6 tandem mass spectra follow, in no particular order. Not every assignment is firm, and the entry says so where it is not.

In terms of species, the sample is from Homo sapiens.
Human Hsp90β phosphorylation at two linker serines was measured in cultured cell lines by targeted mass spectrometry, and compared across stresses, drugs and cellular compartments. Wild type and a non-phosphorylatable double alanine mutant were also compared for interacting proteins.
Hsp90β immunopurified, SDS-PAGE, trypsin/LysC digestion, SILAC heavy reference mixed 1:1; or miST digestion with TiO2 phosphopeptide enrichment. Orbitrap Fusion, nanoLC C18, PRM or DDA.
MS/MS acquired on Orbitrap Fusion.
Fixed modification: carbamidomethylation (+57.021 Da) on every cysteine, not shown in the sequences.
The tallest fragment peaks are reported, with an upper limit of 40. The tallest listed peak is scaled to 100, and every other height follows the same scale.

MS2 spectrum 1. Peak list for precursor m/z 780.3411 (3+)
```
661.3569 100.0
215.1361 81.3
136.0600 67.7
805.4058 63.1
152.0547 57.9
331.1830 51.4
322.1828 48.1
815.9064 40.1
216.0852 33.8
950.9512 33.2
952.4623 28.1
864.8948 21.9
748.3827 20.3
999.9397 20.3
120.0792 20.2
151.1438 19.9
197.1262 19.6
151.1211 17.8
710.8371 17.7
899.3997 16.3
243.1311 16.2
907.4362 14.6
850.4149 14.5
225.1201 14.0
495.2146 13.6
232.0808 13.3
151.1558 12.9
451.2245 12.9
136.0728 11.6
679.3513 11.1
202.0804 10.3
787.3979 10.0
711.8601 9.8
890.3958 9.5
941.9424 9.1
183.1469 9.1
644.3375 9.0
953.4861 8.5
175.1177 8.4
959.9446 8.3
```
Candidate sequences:
1) ELSNS[+79.9663]PLRENS[+79.9663]FGSPLEFR (confidence 0.98)
Calculated monoisotopic mass: 2338.0032 Da
Intensity explained: 61%
Cleavages seen: 9 of 18
Marked peaks: [(661.3569, "y5"), (215.1361, "a2"), (805.4058, "y7"), (331.1830, "y5++"), (322.1828, "y2"), (815.9064, "y14-H3PO4++"), (952.4623, "y8"), (864.8948, "y14++"), (748.3827, "y6"), (999.9397, "y17-H3PO4++"), (120.0792, "F immonium"), (710.8371, "y12-H3PO4++"), (899.3997, "y15-H3PO4++"), (243.1311, "b2"), (225.1201, "b2-H2O"), (451.2245, "y3"), (202.0804, "SN internal"), (787.3979, "y7-H2O"), (644.3375, "y5-NH3"), (175.1177, "y1")]

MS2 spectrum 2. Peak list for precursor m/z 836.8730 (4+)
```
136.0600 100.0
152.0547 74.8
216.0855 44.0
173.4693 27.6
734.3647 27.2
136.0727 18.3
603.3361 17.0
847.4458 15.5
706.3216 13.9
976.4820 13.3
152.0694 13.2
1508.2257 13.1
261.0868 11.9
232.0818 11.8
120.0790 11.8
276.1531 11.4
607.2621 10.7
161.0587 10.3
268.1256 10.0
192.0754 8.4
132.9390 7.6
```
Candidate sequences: not identified

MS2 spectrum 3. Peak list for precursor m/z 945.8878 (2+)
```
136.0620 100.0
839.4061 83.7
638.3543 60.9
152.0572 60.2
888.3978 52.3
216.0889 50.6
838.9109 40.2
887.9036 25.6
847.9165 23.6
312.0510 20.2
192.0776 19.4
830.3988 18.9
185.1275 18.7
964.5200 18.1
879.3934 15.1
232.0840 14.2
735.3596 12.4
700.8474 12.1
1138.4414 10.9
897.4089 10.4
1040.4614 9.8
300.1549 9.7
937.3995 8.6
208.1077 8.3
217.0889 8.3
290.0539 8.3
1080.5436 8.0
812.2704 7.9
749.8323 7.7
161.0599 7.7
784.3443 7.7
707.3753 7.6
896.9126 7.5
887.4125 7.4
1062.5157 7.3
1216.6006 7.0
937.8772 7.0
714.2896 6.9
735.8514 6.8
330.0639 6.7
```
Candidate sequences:
1) QPS[+79.9663]PSHDGSLS[+79.9663]PLQDR[+10.0083] (confidence 0.95)
Calculated monoisotopic mass: 1889.7586 Da
Intensity explained: 20%
Cleavages seen: 4 of 15
Marked peaks: [(638.3543, "y5"), (185.1275, "y1"), (964.5200, "y9-H3PO4"), (700.8474, "y13-H3PO4++"), (300.1549, "y2"), (208.1077, "b2-H2O"), (812.2704, "b7-NH3"), (749.8323, "y13++"), (784.3443, "y14-H3PO4++"), (707.3753, "y6-H3PO4"), (1216.6006, "y11-H3PO4")]

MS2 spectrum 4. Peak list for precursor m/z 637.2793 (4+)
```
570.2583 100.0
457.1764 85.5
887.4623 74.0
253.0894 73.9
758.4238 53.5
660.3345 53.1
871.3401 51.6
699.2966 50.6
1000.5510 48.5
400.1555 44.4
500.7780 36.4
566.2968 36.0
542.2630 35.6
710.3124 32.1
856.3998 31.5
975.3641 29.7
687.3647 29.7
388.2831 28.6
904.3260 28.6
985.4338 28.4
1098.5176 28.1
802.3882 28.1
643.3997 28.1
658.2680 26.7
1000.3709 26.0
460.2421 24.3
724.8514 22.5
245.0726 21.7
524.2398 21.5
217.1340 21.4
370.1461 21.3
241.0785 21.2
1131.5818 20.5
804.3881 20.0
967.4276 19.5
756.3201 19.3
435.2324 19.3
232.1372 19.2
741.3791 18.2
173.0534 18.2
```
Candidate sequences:
1) DHFGLEGDEESTMLEDSVS[+79.9663]PK[+8.0142]K[+8.0142] (confidence 0.80)
2) DHFGLEGDEESTMLEDS[+79.9663]VSPK[+8.0142]K[+8.0142] (confidence 0.20)
Same sequence; the site is what is uncertain.
Marked peaks, taking the likeliest candidate: [(570.2583, "b5"), (457.1764, "b4"), (887.4623, "y8-H3PO4"), (253.0894, "b2"), (758.4238, "y7-H3PO4"), (660.3345, "y12-H3PO4++"), (871.3401, "b8"), (699.2966, "b6"), (1000.5510, "y9-H3PO4"), (400.1555, "b3"), (500.7780, "y9-H3PO4++"), (566.2968, "y10-H3PO4++"), (542.2630, "a5"), (856.3998, "y7"), (388.2831, "y3"), (985.4338, "y8"), (1098.5176, "y9"), (643.3997, "y6-H3PO4"), (724.8514, "y13-H3PO4++"), (245.0726, "DE internal"), (1131.5818, "y10-H3PO4"), (967.4276, "y8-H2O"), (756.3201, "b7"), (741.3791, "y6"), (173.0534, "GD internal")]

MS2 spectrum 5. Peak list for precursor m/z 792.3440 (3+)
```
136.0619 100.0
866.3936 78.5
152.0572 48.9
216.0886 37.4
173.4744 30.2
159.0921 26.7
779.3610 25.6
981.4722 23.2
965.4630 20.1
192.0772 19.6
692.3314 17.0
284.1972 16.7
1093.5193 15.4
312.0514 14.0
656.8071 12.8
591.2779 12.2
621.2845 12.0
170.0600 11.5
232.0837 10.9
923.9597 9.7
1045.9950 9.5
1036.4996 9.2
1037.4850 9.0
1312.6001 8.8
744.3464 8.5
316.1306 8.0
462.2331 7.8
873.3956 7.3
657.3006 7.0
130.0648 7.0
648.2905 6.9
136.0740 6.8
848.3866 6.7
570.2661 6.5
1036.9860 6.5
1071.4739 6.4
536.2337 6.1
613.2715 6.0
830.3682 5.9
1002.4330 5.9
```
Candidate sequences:
1) WEDGSRDGVS[+79.9663]LGAVSSTEEASR (confidence 0.85)
2) WEDGS[+79.9663]RDGVSLGAVSSTEEASR (confidence 0.10)
Same sequence; the site is what is uncertain.
Calculated monoisotopic mass: 2374.0074 Da
Intensity explained: 47%
Cleavages seen: 10 of 21
Marked peaks, taking the likeliest candidate: [(866.3936, "y8"), (159.0921, "W immonium"), (779.3610, "y7"), (981.4722, "y20-H3PO4++"), (965.4630, "y9"), (692.3314, "y6"), (1093.5193, "y11"), (656.8071, "b13-H3PO4++"), (591.2779, "y5"), (621.2845, "b12-H3PO4++"), (923.9597, "y19-H3PO4++"), (1045.9950, "y21-H3PO4++"), (1036.4996, "y10"), (1312.6001, "b13-H3PO4"), (316.1306, "b2"), (462.2331, "y4"), (657.3006, "b13-H3PO4++ M+1"), (848.3866, "y8-H2O"), (536.2337, "b10-H3PO4++"), (1002.4330, "b9")]

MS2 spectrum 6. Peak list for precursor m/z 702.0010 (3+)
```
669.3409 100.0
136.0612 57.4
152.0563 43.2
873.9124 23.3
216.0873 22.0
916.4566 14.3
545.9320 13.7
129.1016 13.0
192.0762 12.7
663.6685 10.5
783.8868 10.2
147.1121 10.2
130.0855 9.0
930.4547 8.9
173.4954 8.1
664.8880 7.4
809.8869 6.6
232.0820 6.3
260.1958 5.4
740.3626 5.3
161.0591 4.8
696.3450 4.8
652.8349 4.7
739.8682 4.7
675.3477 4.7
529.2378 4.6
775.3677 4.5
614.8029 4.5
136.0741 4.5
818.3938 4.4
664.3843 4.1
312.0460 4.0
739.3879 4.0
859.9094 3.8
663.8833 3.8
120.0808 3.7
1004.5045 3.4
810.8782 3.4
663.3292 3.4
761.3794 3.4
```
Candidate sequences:
1) NREELGFRPEYSAS[+79.9663]QLK (confidence 0.90)
2) NREELGFRPEYS[+79.9663]ASQLK (confidence 0.05)
Same sequence; the site is what is uncertain.
Calculated monoisotopic mass: 2102.9786 Da
Intensity explained: 47%
Cleavages seen: 8 of 16
Marked peaks, taking the likeliest candidate: [(669.3409, "precursor-H3PO4+++"), (873.9124, "b15-H3PO4++"), (129.1016, "y1-H2O"), (147.1121, "y1"), (130.0855, "y1-NH3"), (930.4547, "b16-H3PO4++"), (809.8869, "b14-H3PO4++"), (260.1958, "y2"), (740.3626, "b12++ M+1"), (696.3450, "b11++"), (739.8682, "b12++"), (529.2378, "b4"), (775.3677, "b13++"), (614.8029, "b10++"), (136.0741, "b2++"), (739.3879, "y13-H3PO4++"), (120.0808, "F immonium"), (1004.5045, "y9-H3PO4")]